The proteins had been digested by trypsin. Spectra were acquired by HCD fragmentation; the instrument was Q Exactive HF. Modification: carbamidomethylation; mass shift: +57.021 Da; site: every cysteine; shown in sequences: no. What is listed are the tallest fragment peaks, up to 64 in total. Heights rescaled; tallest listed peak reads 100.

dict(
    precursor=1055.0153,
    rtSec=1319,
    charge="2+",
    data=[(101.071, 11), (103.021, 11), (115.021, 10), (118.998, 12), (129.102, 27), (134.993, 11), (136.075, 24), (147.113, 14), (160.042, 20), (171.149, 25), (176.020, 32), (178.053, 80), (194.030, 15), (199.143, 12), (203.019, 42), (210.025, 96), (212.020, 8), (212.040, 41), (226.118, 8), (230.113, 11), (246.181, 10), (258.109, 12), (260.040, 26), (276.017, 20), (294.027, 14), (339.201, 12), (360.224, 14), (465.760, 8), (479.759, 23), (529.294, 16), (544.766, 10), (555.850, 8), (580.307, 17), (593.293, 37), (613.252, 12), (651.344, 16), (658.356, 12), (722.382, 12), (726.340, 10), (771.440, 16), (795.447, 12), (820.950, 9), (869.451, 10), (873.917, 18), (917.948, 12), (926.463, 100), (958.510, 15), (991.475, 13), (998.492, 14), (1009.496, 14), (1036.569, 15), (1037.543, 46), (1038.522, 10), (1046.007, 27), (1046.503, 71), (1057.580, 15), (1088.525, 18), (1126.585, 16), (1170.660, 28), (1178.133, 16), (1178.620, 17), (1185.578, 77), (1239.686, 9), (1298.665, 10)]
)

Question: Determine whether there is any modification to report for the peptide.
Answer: Negative.

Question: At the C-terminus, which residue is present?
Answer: K, that is, lysine.

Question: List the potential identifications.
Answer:
1. QEPGSNQEIKEFAAGYNVK, probability 99%

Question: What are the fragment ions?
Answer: a1 at 101.071, y1-H2O at 129.102, immonium Y at 136.075, y1 at 147.113, a2 at 230.113, y2 at 246.181, b2 at 258.109, y3 at 360.224, y5 at 580.307, b6 at 613.252, y6 at 651.344, y7 at 722.382, y8 at 869.451, y17-NH3++ at 917.948, y17++ at 926.463, y9 at 998.492, precursor-H2O++ at 1046.007, precursor-NH3++ at 1046.503, y10 at 1126.585

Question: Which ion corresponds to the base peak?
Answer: m/z 926.463 is due to y17++, that is, the last 17 residues (PGSNQEIKEFAAGYNVK), charge 2+.